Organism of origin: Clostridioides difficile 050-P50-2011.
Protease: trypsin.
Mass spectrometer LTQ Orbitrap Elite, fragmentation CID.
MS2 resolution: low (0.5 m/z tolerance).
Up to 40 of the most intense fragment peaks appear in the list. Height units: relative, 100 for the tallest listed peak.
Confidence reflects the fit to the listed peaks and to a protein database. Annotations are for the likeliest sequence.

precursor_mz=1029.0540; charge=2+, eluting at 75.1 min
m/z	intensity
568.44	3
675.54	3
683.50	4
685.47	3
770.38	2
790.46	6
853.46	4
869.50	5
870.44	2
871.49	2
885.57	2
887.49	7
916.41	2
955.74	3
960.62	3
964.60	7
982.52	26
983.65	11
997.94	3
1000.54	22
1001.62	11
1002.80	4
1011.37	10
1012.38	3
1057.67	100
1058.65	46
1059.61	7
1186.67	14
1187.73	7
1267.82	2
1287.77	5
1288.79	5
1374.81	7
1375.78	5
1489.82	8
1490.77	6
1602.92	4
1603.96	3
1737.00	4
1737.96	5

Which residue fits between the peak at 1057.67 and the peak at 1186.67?
The spacing comes out at 129.00. That corresponds to glutamate (E), residue mass 129.04.

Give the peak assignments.
y10	1057.67
y10 iso1	1058.65
b9-H2O	982.52
b9	1000.54
y11	1186.67
b9-H2O iso1	983.65
b9 iso1	1001.62
y14	1489.82
y11 iso1	1187.73
y13	1374.81
y14 iso1	1490.77
y7	790.46
y12	1287.77
y12 iso1	1288.79
b16 iso1	1737.96
y13 iso1	1375.78
y15	1602.92
b16	1737.00
b8-H2O	853.46
b6	683.50
y9	960.62
b5	568.44
y6	675.54
y15 iso1	1603.96
b8	871.49
b7	770.38
b12	1267.82
y8-H2O	885.57

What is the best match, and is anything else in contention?
* IIDIIDSTEPGLDIQISSK - 99%

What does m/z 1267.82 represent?
Identity of m/z 1267.82: b12 - the first 12 residues (IIDIIDSTEPGL), charge 1+.

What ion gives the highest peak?
m/z 1057.67, ion y10, the last 10 residues (PGLDIQISSK), charge 1+.

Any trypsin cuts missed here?
No, none.